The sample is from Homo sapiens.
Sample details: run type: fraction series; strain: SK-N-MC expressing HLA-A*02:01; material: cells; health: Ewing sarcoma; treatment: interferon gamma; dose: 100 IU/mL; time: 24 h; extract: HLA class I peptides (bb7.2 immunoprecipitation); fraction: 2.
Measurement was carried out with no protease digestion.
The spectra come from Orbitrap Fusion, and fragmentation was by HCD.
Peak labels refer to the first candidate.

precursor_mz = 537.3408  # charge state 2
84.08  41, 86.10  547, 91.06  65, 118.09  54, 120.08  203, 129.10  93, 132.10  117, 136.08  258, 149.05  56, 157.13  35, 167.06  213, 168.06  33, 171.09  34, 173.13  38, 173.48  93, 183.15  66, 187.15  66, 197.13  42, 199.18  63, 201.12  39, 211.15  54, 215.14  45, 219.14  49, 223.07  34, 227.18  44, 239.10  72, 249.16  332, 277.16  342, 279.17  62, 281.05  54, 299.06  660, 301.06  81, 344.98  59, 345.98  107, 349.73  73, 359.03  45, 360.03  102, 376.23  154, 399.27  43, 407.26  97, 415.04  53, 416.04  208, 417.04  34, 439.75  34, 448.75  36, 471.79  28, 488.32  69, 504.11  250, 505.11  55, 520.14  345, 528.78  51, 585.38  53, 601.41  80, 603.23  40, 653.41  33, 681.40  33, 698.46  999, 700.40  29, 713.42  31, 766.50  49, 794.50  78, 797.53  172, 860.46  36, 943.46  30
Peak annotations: y1+ +L at 132.10, y2+ +S at 219.14, y4+ +LR at 488.32, y5+ +L at 601.41, y6+ +P at 698.46, y6++ at 349.73, y7+ +V at 797.53, y7++ at 399.27, b2+ +YL at 277.16, b3+ +V at 376.23, y2-H2O+ at 201.12, a2+ at 249.16, int. PL-CO at 183.15, int. VP at 197.13, int. LL-CO at 199.18, int. PL at 211.15, int. LL at 227.18, imm L/I at 86.10, imm Y at 136.08
Potential peptides:
* YLVPLLRSL (almost certain)
Modified residues: none
Chemical formula: C52H88N12O12
Calculated mass: 1072.6645 Da
Bond coverage: 6 of 8
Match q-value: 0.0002
Source protein: tRNA (guanosine(18)-2'-O)-methyltransferase TARBP1 (TARBP1, Q13395)
Position in protein: 68-76
Observed mass: 1072.667 Da
Order not fixed by the main ion series: Y1-L2, L6-R7